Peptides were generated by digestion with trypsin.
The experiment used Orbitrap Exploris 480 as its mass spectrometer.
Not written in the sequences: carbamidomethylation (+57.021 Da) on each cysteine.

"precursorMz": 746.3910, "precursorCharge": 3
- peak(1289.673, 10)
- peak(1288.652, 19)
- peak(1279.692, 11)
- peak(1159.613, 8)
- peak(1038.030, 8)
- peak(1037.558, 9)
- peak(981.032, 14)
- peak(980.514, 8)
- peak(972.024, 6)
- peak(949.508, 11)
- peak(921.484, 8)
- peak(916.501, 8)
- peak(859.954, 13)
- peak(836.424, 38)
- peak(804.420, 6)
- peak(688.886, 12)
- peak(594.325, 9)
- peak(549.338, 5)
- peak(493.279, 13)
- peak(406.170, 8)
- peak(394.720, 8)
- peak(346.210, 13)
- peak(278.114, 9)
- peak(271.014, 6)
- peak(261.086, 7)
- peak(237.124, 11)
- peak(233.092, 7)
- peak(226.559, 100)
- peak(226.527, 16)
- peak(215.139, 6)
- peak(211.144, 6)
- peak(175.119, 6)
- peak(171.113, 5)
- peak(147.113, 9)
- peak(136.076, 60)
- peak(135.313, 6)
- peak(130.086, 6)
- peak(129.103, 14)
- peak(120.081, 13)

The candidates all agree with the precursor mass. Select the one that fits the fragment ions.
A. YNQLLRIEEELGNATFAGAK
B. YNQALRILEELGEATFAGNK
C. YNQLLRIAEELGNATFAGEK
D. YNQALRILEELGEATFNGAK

YNQLLRIEEELGNATFAGAK, labeled A. Matching b and y ions: 15 for A, 6 for B, 8 for C and 6 for D.

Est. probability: 99%
Interpreted peaks: 120.081 [Imm-F], 129.103 [y1-18], 130.086 [y1-17], 136.076 [Imm-Y], 147.113 [y1], 171.113 [int LG], 261.086 [b2-17], 278.114 [b2], 346.210 [y4], 394.720 [b6^2], 406.170 [b3], 493.279 [y5], 594.325 [y6], 836.424 [y9], 859.954 [y16^2], 916.501 [y17^2], 949.508 [y10], 972.024 [y18-17^2], 980.514 [y18^2], 1037.558 [y19^2], 1159.613 [b9], 1288.652 [b10]